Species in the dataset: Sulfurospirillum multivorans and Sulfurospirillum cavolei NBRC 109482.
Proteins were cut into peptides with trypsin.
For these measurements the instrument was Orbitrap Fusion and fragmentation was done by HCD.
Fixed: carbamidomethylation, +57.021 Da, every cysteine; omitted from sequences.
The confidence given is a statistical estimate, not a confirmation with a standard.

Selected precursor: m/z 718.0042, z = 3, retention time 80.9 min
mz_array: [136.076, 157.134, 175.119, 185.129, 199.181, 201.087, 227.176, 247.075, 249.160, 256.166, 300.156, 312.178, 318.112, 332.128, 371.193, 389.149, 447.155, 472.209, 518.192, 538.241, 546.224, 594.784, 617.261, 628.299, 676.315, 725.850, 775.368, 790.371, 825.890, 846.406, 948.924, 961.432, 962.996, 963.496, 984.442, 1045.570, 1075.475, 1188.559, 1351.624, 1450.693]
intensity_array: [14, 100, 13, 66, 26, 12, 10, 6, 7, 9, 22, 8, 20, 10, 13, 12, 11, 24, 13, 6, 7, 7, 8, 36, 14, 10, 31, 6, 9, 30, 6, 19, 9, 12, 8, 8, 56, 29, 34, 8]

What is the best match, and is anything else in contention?
ALADMAEVYINDAFGVCHR
Match probability: 0.99

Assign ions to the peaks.
157.134 a2 | 185.129 b2 | 1075.475 y9 | 628.299 y5 | 1351.624 y11 | 775.368 y6 | 846.406 y7 | 1188.559 y10 | 472.209 y3 | 300.156 internal LAD | 318.112 internal ADM | 961.432 y8 | 136.076 Imm-Y | 676.315 y11^2+ | 175.119 y1 | 371.193 b4 | 389.149 internal ADMA | 201.087 internal AE | 447.155 internal DMAE | 332.128 internal MAE | 725.850 y12^2+ | 256.166 b3 | 825.890 y14^2+ | 984.442 y17^2+ | 1450.693 y12 | 312.178 y2 | 594.784 y10^2+ | 790.371 y13^2+ | 247.075 internal DM | 538.241 y9^2+ | 948.924 y16^2+

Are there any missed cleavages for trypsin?
The peptide contains none.